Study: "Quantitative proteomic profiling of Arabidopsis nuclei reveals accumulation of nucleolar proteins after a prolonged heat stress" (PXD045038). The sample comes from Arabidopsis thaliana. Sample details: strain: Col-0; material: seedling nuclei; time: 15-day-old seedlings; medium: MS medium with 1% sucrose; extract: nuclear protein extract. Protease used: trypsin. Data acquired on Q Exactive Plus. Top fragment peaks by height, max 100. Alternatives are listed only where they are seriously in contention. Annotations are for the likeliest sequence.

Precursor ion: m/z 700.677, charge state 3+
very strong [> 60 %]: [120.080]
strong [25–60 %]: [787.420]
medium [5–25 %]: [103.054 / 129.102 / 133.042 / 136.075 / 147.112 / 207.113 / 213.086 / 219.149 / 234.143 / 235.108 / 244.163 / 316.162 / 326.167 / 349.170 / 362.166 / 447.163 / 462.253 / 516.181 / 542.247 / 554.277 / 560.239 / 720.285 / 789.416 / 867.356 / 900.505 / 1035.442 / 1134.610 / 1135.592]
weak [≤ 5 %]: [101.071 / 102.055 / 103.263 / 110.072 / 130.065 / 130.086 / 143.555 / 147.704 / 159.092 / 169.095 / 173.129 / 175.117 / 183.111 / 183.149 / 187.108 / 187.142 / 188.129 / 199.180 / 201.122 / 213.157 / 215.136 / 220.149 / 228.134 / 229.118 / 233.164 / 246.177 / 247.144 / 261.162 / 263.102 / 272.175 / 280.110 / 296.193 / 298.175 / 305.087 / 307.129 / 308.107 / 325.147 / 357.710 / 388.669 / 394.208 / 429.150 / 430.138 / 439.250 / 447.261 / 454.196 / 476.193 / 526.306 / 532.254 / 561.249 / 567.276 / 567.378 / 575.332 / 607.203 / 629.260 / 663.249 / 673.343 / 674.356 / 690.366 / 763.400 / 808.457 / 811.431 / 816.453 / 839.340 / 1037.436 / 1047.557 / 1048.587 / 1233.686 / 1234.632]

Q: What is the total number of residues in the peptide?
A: Number of residues: 19.

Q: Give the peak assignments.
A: imm F at 120.080, y1-H2O at 129.102, y1-NH3 at 130.086, a1 at 133.042, y1 at 147.112, internal VS-H2O at 169.095, internal VS at 187.108, internal DI-CO at 201.122, internal SF-CO at 207.113, internal PD at 213.086, internal FV-CO at 219.149, internal FV-CO 13C at 220.149, internal DI at 229.118, y2 at 234.143, internal SF at 235.108, internal FV at 247.144, internal C[Carbamidomethyl]F-CO at 280.110, b3 at 305.087, internal C[Carbamidomethyl]F at 308.107, internal LPD at 326.167, y3 at 349.170, y7++ at 394.208, b5-H2O at 429.150, internal LPDI at 439.250, b5 at 447.163, internal VSFL at 447.261, y4 at 462.253, a6 at 532.254, b6-H2O at 542.247, internal PDILD at 554.277, b6 at 560.239, y5 at 575.332, y6-NH3 at 673.343, y6 at 690.366, b7 at 720.285, y7 at 787.420, b8 at 867.356, y8 at 900.505, b10-H2O at 1035.442, y9 at 1047.557, y10 at 1134.610, y11 at 1233.686

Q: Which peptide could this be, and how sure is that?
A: C[Carbamidomethyl]GSAAIC[Carbamidomethyl]FVSFLPDILDSK, 99%

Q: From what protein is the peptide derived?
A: Protein disulfide-isomerase like 2-2 (PDIL2-2, Q9MAU6), residues 295 to 313 (not unique: other genes encoding it, 3).